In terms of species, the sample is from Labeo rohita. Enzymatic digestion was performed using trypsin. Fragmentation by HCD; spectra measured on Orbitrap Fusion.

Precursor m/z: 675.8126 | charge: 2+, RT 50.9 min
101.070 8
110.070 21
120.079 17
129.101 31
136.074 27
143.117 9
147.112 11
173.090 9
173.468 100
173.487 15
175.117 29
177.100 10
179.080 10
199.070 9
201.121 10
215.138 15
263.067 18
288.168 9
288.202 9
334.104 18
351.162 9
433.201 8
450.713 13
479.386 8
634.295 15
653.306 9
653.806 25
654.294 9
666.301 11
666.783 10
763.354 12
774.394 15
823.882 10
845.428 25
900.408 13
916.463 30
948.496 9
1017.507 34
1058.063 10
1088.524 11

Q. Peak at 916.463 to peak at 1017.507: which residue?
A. Peak-to-peak difference 101.044; matches threonine (T), residue mass 101.048.

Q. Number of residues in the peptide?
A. Peptide length = 12 residues.

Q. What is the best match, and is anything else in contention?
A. M[Oxidation]DATAAELVEER (very strong)

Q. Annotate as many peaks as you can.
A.
175.117: y1
433.201: y3
774.394: y6
845.428: y7
916.463: y8
1017.507: y9
263.067: b2
334.104: b3
199.070: b2-CH4SO
900.408: b9-H2O